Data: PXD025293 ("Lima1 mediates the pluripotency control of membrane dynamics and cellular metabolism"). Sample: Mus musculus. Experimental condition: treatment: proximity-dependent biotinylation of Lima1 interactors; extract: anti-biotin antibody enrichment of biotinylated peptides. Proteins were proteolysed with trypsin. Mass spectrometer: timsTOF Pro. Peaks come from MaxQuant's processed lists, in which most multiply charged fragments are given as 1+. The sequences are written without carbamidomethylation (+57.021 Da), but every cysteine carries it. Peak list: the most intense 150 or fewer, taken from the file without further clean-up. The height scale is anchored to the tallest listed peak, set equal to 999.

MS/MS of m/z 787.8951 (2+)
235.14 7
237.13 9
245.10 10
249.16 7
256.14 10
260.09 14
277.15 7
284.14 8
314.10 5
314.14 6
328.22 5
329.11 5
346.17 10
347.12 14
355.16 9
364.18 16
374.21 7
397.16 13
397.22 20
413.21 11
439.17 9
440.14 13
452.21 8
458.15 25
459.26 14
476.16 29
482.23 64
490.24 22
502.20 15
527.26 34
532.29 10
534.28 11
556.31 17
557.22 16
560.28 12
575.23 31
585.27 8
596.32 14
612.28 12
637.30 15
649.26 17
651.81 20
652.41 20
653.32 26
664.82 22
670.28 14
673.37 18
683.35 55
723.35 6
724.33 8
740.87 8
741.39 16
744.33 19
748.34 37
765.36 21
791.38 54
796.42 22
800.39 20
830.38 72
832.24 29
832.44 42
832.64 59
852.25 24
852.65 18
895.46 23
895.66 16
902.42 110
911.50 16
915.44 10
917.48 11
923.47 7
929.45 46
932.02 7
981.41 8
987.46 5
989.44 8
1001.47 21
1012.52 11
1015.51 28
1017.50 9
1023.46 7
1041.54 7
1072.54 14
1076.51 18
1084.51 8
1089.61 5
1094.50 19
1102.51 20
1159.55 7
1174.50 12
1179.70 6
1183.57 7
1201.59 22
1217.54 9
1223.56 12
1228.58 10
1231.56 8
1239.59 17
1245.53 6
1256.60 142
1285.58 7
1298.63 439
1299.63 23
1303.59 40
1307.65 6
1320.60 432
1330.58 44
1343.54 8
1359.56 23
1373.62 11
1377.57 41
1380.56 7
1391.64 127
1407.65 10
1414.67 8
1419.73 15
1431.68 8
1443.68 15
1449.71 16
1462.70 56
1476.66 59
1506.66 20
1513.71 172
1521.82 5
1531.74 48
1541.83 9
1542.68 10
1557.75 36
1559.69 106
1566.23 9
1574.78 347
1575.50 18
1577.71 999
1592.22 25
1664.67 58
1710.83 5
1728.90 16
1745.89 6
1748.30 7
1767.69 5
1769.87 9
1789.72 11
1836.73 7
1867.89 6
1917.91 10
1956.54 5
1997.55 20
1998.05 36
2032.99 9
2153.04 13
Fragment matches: a2 = 249.16, b2 = 277.15, b3 = 374.21, y4 = 490.24, a4 = 532.29, b8-H2O^2 = 534.28, b4 = 560.28, y5 = 637.30, b5 = 673.37, y6-NH3 = 748.34, y6 = 765.36, y7 = 902.42, y8 = 1015.51, y9-H2O = 1183.57, y9 = 1201.59, y10 = 1298.63, y10 isotope = 1299.63, y11-H2O = 1443.68, precursor = 1574.78
Putative peptide: LYPWIHQFSNNR
Certainty: secure, 99%
Mods: none; Elemental formula: C74H103N21O18; Monoisotopic mass: 1573.7790 Da; Precursor error: -2.1 ppm; Bond coverage: 7 of 11; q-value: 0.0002; Taxon: Mus musculus